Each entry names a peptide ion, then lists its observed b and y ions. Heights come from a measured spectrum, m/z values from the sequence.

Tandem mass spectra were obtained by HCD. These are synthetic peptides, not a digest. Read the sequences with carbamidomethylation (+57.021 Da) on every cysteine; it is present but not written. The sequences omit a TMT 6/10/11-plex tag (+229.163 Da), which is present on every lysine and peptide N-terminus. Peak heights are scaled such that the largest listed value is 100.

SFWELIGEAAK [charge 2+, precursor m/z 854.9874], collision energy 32
317.2022 ... 29% b1
376.2757 ... 35% y1
447.3128 ... 26% y2
464.2707 ... 35% b2
518.3500 ... 40% y3
623.3557 ... 3% y9++
647.3926 ... 15% y4
650.3500 ... 25% b3
704.4140 ... 100% y5
779.3926 ... 67% b4
817.4981 ... 46% y6
892.4766 ... 68% b5
930.5822 ... 35% y7
1005.5607 ... 50% b6
1059.6248 ... 23% y8
1062.5822 ... 12% b7
1191.6248 ... 19% b8
1245.7041 ... 18% y9
1262.6619 ... 12% b9
1333.6990 ... 9% b10
1392.7725 ... 9% y10

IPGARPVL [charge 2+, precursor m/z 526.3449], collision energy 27
231.1703 ... 2% y2
328.2231 ... 8% y3
343.2543 ... 100% b1
355.2214 ... 3% y7++
362.7370 ... 37% b5++
460.7976 ... 15% b7++
497.3285 ... 2% b3
568.3656 ... 2% b4
709.4355 ... 92% y7
724.4667 ... 3% b5

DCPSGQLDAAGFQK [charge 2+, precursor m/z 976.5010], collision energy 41
345.1971 ... 100% b1
376.2757 ... 58% y1
483.2663 ... 5% y7++
504.3343 ... 29% y2
505.2278 ... 60% b2
602.2806 ... 9% b3
651.4027 ... 13% y3
689.3126 ... 22% b4
708.4242 ... 32% y4
746.3340 ... 20% b5
779.4613 ... 17% y5
850.4984 ... 31% y6
874.3926 ... 38% b6
965.5254 ... 11% y7
987.4767 ... 10% b7
1078.6094 ... 6% y8
1102.5037 ... 47% b8
1173.5408 ... 13% b9
1206.6680 ... 1% y9
1244.5779 ... 7% b10
1263.6895 ... 3% y10
1301.5994 ... 4% b11
1350.7214 ... 1% y11
1447.7743 ... 3% y12
1607.8049 ... 1% y13

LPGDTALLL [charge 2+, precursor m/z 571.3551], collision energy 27
132.1019 ... 3% y1
245.1860 ... 38% y2
343.2543 ... 10% b1
358.2700 ... 3% y3
612.3555 ... 6% b4
713.4031 ... 12% b5
784.4402 ... 100% b6
897.5243 ... 97% b7
1010.6083 ... 4% b8

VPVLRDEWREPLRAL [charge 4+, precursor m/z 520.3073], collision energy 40
132.1019 ... 7% y1
203.1390 ... 4% y2
285.1921 ... 3% y5++
329.2386 ... 64% b1
359.2401 ... 4% y3
397.7761 ... 6% b5++
426.2914 ... 3% b2
427.7640 ... 1% y7++
455.2896 ... 20% b6++
460.9365 ... 14% b9+++
472.3242 ... 6% y4
503.9507 ... 9% b10+++
519.8109 ... 38% b7++
520.8036 ... 100% y8++
525.3598 ... 23% b3
536.3016 ... 5% b11+++
569.3770 ... 35% y5
573.9963 ... 7% b12+++
583.9968 ... 15% y14+++
585.3250 ... 16% y9++
612.8505 ... 5% b8++
638.4438 ... 2% b4
642.8384 ... 8% y10++
698.4196 ... 9% y6
875.4916 ... 3% y14++

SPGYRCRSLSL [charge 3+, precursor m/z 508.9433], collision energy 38
132.1019 ... 83% y1
219.1339 ... 100% y2
317.2022 ... 73% b1
395.7241 ... 35% b5++
446.2451 ... 8% y7++
475.7394 ... 12% b6++
553.7900 ... 8% b7++
556.2875 ... 4% y9++
597.3060 ... 17% b8++
604.8138 ... 58% y10++
634.3398 ... 23% b4
735.3818 ... 38% y6

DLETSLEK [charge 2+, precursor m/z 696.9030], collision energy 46
345.1971 ... 100% b1
376.2757 ... 24% y1
458.2812 ... 24% b2
505.3183 ... 9% y2
587.3238 ... 31% b3
618.4024 ... 5% y3
688.3715 ... 11% b4
705.4344 ... 4% y4
775.4035 ... 10% b5
806.4821 ... 3% y5
888.4876 ... 2% b6
1017.5302 ... 1% b7
1048.6088 ... 1% y7